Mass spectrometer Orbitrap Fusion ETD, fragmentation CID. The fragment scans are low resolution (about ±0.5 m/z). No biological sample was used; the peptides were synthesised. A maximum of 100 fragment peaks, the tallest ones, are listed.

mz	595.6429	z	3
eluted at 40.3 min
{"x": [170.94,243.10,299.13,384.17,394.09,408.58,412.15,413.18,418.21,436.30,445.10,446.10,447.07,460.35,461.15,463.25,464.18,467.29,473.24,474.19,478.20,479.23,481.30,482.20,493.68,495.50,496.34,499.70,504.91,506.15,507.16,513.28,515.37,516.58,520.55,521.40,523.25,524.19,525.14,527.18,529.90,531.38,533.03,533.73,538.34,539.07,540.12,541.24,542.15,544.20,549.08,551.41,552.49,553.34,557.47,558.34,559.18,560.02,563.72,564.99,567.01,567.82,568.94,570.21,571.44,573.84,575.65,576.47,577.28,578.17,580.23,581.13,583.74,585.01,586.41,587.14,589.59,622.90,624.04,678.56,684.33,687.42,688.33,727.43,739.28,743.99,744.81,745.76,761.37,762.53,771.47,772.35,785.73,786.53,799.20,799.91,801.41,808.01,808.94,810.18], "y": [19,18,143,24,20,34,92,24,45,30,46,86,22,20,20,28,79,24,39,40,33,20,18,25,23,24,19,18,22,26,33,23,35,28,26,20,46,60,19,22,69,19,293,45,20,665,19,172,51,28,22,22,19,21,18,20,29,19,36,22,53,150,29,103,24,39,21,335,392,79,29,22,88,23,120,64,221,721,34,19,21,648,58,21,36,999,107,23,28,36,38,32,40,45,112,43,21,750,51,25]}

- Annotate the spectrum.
  418.21 is y3 +QDR | 622.90 is y10(2+) | 743.99 is y12(2+) +LE | 808.01 is y13(2+) +Q | 539.07 is y13(3+) | 299.13 is b3 +GLQ | 412.15 is b4 +L | 541.24 is b5 +E | 727.43 is b7 +GE | 570.21 is a6 | 687.42 is y5 or y11(2+) | 589.59 is precursor-18(3+) | 413.18 is b4 iso1 | 542.15 is b5 iso1

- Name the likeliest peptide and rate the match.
  GLQLEGELEELRQDR
Estimated confidence: secure, 99%

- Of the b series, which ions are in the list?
  b3, b4, b5 and b7.